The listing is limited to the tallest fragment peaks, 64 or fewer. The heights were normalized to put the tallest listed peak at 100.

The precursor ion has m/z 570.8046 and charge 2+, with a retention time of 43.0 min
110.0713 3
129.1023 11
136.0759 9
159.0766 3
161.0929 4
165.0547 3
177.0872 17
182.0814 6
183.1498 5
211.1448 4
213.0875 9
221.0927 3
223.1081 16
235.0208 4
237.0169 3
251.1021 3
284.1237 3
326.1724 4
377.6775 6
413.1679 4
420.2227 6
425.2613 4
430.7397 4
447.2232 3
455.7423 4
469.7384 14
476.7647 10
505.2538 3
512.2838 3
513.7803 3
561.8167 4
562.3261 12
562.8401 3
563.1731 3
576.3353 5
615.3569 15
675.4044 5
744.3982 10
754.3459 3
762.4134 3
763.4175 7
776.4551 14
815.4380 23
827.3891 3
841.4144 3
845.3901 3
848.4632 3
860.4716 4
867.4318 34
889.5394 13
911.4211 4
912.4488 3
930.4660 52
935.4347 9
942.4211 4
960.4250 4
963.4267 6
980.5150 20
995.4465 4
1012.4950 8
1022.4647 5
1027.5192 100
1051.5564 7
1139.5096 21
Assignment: LPDAEGRQIAA
Assignment confidence: 99%
Alternative assignments: none
Modifications: none; Elemental formula: C48H81N15O17; Share of listed intensity explained: 51%; Bond coverage: 8 of 10; From protein: ATP-dependent RNA helicase DHX8 (DHX8, Q14562); Position in protein: 513-523; Species: Homo sapiens; Neutral mass: 1139.595 Da; Stretches of unproven order: G6-Q8
Ion assignments:
110.0713 3 ?
129.1023 11 ?
136.0759 9 ?
159.0766 3 ?
161.0929 4 y2
165.0547 3 ?
177.0872 17 ?
182.0814 6 ?
183.1498 5 a2
211.1448 4 b2
213.0875 9 int. PD
221.0927 3 ?
223.1081 16 ?
235.0208 4 ?
237.0169 3 ?
251.1021 3 ?
284.1237 3 int. PDA
326.1724 4 b3
377.6775 6 ?
413.1679 4 int. PDAE
420.2227 6 ?
425.2613 4 ?
430.7397 4 ?
447.2232 3 ?
455.7423 4 ?
469.7384 14 ?
476.7647 10 ?
505.2538 3 y10-H2O²⁺
512.2838 3 ?
513.7803 3 ?
561.8167 4 ?
562.3261 12 ?
562.8401 3 ?
563.1731 3 ?
576.3353 5 ?
615.3569 15 y6
675.4044 5 ?
744.3982 10 y7
754.3459 3 ?
762.4134 3 ?
763.4175 7 ?
776.4551 14 ?
815.4380 23 y8
827.3891 3 ?
841.4144 3 ?
845.3901 3 ?
848.4632 3 ?
860.4716 4 ?
867.4318 34 b8
889.5394 13 ?
911.4211 4 ?
912.4488 3 y9-H2O
930.4660 52 y9
935.4347 9 ?
942.4211 4 ?
960.4250 4 ?
963.4267 6 ?
980.5150 20 b9
995.4465 4 ?
1012.4950 8 ?
1022.4647 5 ?
1027.5192 100 y10
1051.5564 7 b10
1139.5096 21 ?
Likely co-fragmented peptide: SYLTIHHRI (2+, m/z 570.32): b2 251.1021, y3 425.2613, y4 562.3261, y5 675.4044, y6 776.4551, y7 889.5394

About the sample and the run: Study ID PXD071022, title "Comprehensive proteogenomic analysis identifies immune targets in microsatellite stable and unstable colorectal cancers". The biological source of the sample is Homo sapiens. Sample details: material: primary tumor tissue (colon); clinical group: colorectal adenocarcinoma; extract: HLA class I peptides (W6/32 immunoprecipitation). There was no protease digestion in this experiment. Data acquired on Orbitrap Ascend.